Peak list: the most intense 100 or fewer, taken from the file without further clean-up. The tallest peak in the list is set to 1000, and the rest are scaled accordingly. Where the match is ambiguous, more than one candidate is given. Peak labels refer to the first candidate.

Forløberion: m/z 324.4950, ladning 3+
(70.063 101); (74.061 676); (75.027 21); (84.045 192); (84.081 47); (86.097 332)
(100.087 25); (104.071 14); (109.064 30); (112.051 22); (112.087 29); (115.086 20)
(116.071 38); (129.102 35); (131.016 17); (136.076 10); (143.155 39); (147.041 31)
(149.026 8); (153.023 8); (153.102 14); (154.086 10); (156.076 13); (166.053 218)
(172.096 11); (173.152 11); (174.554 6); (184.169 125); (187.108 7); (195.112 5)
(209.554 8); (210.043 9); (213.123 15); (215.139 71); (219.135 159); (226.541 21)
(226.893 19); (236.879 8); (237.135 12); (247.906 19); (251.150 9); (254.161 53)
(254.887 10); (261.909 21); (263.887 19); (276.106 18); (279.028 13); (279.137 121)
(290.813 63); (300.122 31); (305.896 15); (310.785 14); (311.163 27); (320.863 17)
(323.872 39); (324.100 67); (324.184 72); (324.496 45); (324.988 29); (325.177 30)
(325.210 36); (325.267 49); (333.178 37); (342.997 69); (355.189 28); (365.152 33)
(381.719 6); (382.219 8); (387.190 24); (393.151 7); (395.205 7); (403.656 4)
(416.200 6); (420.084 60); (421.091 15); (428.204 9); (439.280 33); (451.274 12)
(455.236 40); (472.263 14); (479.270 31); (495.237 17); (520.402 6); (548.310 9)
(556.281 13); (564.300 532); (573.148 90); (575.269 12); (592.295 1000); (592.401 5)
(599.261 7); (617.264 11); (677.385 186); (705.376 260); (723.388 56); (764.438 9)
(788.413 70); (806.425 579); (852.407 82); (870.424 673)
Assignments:
- 70.063: Imm-P
- 74.061: a1
- 86.097: Imm-L/I
- 112.087: Imm-R-NH3
- 166.053: y1
- 215.139: y2-CH4SO
- 251.150: internal HL
- 254.161: internal PR
- 279.137: y2
- 290.813: y8+++
- 324.496: prec+++
- 355.189: y7-CH4SO++
- 387.190: y7++
- 395.205: b8-NH3++
- 416.200: y3
- 455.236: internal PRSGG
- 556.281: b6
- 592.295: internal PRSGGH
- 599.261: y6-H2O
- 617.264: y6
- 788.413: b8-H2O
- 806.425: b8
- 852.407: y8-H2O
- 870.424: y8
Assignment: TPRSGGHLM[Oxidation] (secure)
Formula: C39H66N14O13S
Precursor error: -2.3 ppm
Intensity explained: 58%
Bond coverage: 6 of 8
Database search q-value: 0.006
Species: Homo sapiens

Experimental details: The material is from Homo sapiens. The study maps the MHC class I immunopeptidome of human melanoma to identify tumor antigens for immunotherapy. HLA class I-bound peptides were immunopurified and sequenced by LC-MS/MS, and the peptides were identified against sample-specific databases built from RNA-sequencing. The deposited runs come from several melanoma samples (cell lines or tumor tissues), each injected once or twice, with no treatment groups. Sample conditions: extract: MHC class I immunoprecipitated peptides. Measurement was carried out with no protease digestion. The peptides were measured on orbitrap.